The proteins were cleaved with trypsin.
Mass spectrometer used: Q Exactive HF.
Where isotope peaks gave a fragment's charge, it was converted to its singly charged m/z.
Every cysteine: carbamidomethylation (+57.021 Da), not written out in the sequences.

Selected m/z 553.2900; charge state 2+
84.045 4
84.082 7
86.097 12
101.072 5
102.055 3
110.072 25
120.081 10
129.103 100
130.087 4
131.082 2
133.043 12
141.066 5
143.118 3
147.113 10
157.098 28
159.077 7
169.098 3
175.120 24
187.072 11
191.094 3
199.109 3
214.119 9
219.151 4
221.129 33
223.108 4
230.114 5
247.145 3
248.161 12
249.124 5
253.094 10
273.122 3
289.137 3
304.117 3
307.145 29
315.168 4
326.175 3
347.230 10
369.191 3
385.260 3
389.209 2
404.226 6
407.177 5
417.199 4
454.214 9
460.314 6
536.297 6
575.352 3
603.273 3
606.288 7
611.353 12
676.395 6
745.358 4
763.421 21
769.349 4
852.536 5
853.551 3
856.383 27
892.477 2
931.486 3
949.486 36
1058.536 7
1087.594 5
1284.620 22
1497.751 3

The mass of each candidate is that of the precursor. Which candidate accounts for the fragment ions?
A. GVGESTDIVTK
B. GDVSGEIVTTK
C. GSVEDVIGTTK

A - GVGESTDIVTK. Matches (b and y ions) = 9 for A, 2 for B and 2 for C.

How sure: very high
Fragment matches:
a_2	129.103
y_9	949.486
b_2	157.098
y_7	763.421
immonium L/I	86.097
y_2	248.161
int(GE)	187.072
y_3	347.230
y_1	147.113
b_3	214.119
int(GE-CO)	159.077
immonium K-NH3	84.082
y_4	460.314
y_6	676.395
y_1-NH3	130.087
immonium E-H2O	84.045
int(STDI)	417.199
immonium E	102.055
int(STD)	304.117